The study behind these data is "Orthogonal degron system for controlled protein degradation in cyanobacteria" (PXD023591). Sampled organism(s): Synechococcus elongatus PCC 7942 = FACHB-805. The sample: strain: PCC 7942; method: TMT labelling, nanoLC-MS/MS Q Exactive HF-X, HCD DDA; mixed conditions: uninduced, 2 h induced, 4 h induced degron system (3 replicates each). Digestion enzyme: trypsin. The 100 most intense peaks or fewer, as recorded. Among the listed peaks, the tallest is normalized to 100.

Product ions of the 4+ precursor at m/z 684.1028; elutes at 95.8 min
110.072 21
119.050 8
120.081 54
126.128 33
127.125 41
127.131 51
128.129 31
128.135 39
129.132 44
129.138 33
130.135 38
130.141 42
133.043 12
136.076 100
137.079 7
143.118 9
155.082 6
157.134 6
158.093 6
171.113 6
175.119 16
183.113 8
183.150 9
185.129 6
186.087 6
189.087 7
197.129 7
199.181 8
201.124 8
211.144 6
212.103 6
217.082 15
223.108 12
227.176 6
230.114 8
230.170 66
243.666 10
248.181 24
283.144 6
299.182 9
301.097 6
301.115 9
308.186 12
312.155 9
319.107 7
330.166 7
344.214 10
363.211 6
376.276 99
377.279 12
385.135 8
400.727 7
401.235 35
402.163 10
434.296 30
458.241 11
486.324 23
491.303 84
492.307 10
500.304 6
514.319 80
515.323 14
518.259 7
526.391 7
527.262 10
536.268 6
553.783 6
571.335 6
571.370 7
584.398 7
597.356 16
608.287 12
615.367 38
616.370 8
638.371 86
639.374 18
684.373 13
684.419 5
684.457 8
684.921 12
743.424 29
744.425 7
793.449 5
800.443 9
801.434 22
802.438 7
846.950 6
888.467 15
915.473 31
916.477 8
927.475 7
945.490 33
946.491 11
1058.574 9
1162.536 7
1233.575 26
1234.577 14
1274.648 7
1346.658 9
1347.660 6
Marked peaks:
376.276  y1
491.303  y2
638.371  y3
801.434  y4
888.467  y5
945.490  y6
1058.574  y7
1274.648  y9
344.214  b1
401.235  b2
514.319  b3
615.367  b4
743.424  b5
800.443  b6
915.473  b7
1162.536  b9
1233.575  b10
1346.658  b11
927.475  y6-H2O
597.356  b4-H2O
486.324  a3
143.118  internal GI-CO
157.134  internal AI-CO
158.093  internal QG-CO
171.113  internal GI
183.113  internal IS-H2O
185.129  internal AI
186.087  internal QG
189.087  internal SE-CO
199.181  internal II-CO
201.124  internal IS
212.103  internal TQ-H2O
217.082  internal SE
227.176  internal II
230.114  internal TQ
301.097  internal C(cam)SA-H2O
301.115  internal QGD
312.155  internal ISE-H2O
319.107  internal C(cam)SA
330.166  internal ISE
402.163  internal TQGD
120.081  immonium F
133.043  immonium C(cam)
136.076  immonium Y
230.170  whole tag
126.128  reporter ion
127.125  reporter ion
127.131  reporter ion
128.129  reporter ion
128.135  reporter ion
129.132  reporter ion
129.138  reporter ion
130.135  reporter ion
130.141  reporter ion
137.079  immonium Y isotope
377.279  y1 isotope
492.307  y2 isotope
515.323  b3 isotope
616.370  b4 isotope
639.374  y3 isotope
744.425  b5 isotope
802.438  y4 isotope
916.477  b7 isotope
946.491  y6 isotope
1234.577  b10 isotope
1347.660  b11 isotope
First choice: (tmt)-NGITQGDC(cam)SAIISELGSYFDK(tmt) - 99%
PTMs: a TMT 6/10/11-plex tag on the N-terminus, carbamidomethylation on C8 and a TMT 6/10/11-plex tag on K21
Chemical formula: C113[13C]8H191N27[15N]2O40S
Theoretical neutral mass: 2732.3733 Da
Precursor error: +3.2 ppm
Matched intensity: 82%
Backbone bonds with an ion: 18 of 20
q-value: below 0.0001
Neutral mass: 2732.382 Da
Residues the ladder does not order: C8-S9, S13-E14